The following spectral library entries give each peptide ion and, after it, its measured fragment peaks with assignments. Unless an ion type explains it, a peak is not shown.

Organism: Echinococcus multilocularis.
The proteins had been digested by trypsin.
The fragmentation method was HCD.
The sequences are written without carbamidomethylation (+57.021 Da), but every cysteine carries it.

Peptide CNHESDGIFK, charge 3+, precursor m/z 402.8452
  84.045, 14 <E-H2O immonium>
  84.081, 54 <K-NH3 immonium>
  86.097, 100 <L/I immonium>
  88.040, 7 <D immonium>
  102.055, 21 <E immonium>
  110.072, 34 <H immonium>
  120.081, 92 <F immonium>
  129.102, 63 <y1-H2O>
  130.086, 44 <y1-NH3>
  133.043, 17 <a1>
  143.118, 10 <internal-GI-CO>
  147.113, 61 <y1>
  171.113, 3 <internal-GI>
  252.109, 8 <internal-NH>
  260.088, 4 <internal-SDG>
  262.582, 2 <b4-NH3²⁺>
  267.108, 5 <internal-HE>
  271.096, 3 <b4²⁺>
  276.171, 11 <y2-H2O>
  277.153, 4 <y2-NH3>
  286.141, 3 <internal-DGI>
  294.181, 60 <y2>
  394.130, 6 <b3-H2O>
  395.113, 14 <b3-NH3>
  407.268, 2 <y3>
  412.139, 15 <b3>
  464.287, 16 <y4>
  466.729, 4 <y8²⁺>
  524.158, 12 <b4-NH3>
  541.185, 4 <b4>
  579.309, 5 <y5>
  611.189, 4 <b5-NH3>
  628.214, 3 <b5>
  666.344, 3 <y6>
  782.251, 4 <b7-H2O>
  783.235, 9 <b7-NH3>
  800.260, 9 <b7>
Probability: 99%

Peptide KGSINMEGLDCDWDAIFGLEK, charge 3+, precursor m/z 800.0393
  171.113, 21 <internal-GL>
  173.128, 23 <internal-SI-CO>
  187.071, 10 <internal-EG>
  201.124, 17 <internal-SI>
  215.139, 16 <internal-LE-CO>
  218.095, 9 <internal-NM-CO>
  228.134, 16 <internal-IN>
  229.119, 10 <internal-LD>
  233.166, 9 <internal-IF-CO>
  243.135, 12 <internal-LE>
  246.091, 9 <internal-NM>
  248.070, 8 <internal-DC-CO>
  258.145, 30 <y2-H2O>
  261.091, 8 <internal-ME>
  261.159, 7 <internal-IF>
  274.119, 12 <internal-DW-CO>
  276.065, 39 <internal-DC>
  276.157, 34 <y2>
  286.139, 14 <internal-GLD>
  300.155, 16 <internal-EGL>
  302.114, 15 <internal-DW>
  318.182, 20 <internal-IFG>
  358.246, 9 <a4>
  373.154, 8 <internal-WDA>
  375.132, 8 <internal-NME>
  386.239, 16 <b4>
  389.234, 16 <y3>
  391.093, 24 <internal-DCD>
  446.262, 61 <y4>
  483.255, 18 <b5-NH3>
  488.178, 7 <internal-DWDA>
  500.281, 14 <b5>
  593.330, 100 <y5>
  613.309, 8 <b6-H2O>
  614.300, 13 <b6-NH3>
  631.327, 22 <b6>
  706.417, 40 <y6>
  760.362, 33 <b7>
  777.452, 62 <y7>
  817.385, 44 <b8>
  892.479, 80 <y8>
  912.454, 11 <b9-H2O>
  930.473, 36 <b9>
  1045.509, 50 <b10>
  1078.561, 21 <y9>
  1193.573, 13 <y10>
  1320.561, 38 <b12>
Probability: 99%

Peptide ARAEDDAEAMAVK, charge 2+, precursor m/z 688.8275
  101.108, 4 <K immonium>
  102.055, 12 <E immonium>
  104.053, 42 <M immonium>
  129.102, 100 <y1-H2O>
  130.087, 62 <y1-NH3>
  147.113, 86 <y1>
  173.093, 4 <internal-AE-CO>
  201.087, 9 <internal-AE>
  203.085, 9 <internal-AM>
  211.120, 12 <b2-NH3>
  228.171, 7 <y2-H2O>
  246.182, 34 <y2>
  317.218, 21 <y3>
  428.226, 7 <b4>
  429.683, 18 <b8²⁺>
  448.257, 7 <y4>
  465.202, 28 <b9²⁺>
  519.297, 9 <y5>
  530.725, 7 <b10²⁺>
  543.248, 18 <b5>
  658.277, 27 <b6>
  719.376, 6 <y7>
  729.313, 14 <b7>
  858.359, 47 <b8>
  901.403, 6 <a9>
  929.396, 88 <b9>
  1032.439, 14 <a10>
  1060.435, 36 <b10>
  1103.478, 28 <a11>
  1131.474, 64 <b11>
  1149.506, 7 <y11>
  1202.547, 23 <a12>
  1230.543, 23 <b12>
Probability: 99%

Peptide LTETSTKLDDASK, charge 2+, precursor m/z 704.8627
  102.056, 19 <E immonium>
  129.102, 84 <y1-H2O>
  130.087, 35 <y1-NH3>
  147.113, 54 <y1>
  159.077, 5 <internal-AS>
  187.071, 5 <internal-DA>
  187.144, 78 <a2>
  197.129, 74 <b2-H2O>
  203.102, 23 <internal-TE-CO>
  213.086, 15 <internal-TE-H2O>
  215.139, 54 <b2>
  216.134, 15 <y2-H2O>
  230.149, 11 <internal-TK>
  231.098, 32 <internal-TE>
  234.145, 51 <y2>
  287.171, 6 <y3-H2O>
  305.182, 51 <y3>
  314.135, 13 <internal-TET-H2O>
  326.171, 34 <b3-H2O>
  332.144, 10 <internal-TET>
  344.182, 8 <b3>
  420.209, 31 <y4>
  427.218, 7 <b4-H2O>
  445.229, 6 <b4>
  482.749, 10 <y9²⁺>
  514.250, 5 <b5-H2O>
  524.271, 6 <y10-H2O²⁺>
  533.275, 33 <y10²⁺>
  535.236, 26 <y5>
  579.782, 6 <b11-NH3²⁺>
  588.792, 24 <y11-H2O²⁺>
  597.793, 26 <y11²⁺>
  615.304, 4 <b6-H2O>
  630.305, 14 <y6-H2O>
  633.311, 4 <b6>
  639.311, 10 <y12-H2O²⁺>
  648.320, 100 <y6>
  695.854, 16 <precursor-H2O²⁺>
  758.399, 6 <y7-H2O>
  776.415, 34 <y7>
  856.474, 4 <b8-H2O>
  859.450, 6 <y8-H2O>
  877.466, 40 <y8>
  946.481, 10 <y9-H2O>
  964.496, 59 <y9>
  1047.522, 10 <y10-H2O>
  1065.542, 58 <y10>
  1104.546, 15 <b10>
  1176.567, 14 <y11-H2O>
  1194.581, 45 <y11>
Probability: 99%

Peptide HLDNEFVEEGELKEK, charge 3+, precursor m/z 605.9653
  129.103, 68 <y1-H2O>
  130.087, 12 <y1-NH3>
  147.113, 15 <y1>
  223.156, 16 <a2>
  251.150, 25 <b2>
  258.146, 12 <y2-H2O>
  298.103, 6 <internal-EEG-H2O>
  316.113, 7 <internal-EEG>
  348.167, 7 <b3-H2O>
  366.177, 8 <b3>
  404.251, 18 <y3>
  407.720, 8 <y7-H2O²⁺>
  472.238, 7 <y8-H2O²⁺>
  480.218, 16 <b4>
  517.335, 13 <y4>
  581.267, 9 <a5>
  609.263, 100 <b5>
  703.398, 28 <y6>
  728.337, 15 <a6>
  739.304, 9 <b6-NH3>
  756.329, 62 <b6>
  814.426, 7 <y7-H2O>
  832.442, 20 <y7>
  855.403, 15 <b7>
  943.475, 13 <y8-H2O>
  961.484, 30 <y8>
  984.450, 9 <b8>
  1060.546, 11 <y9>
Probability: 99%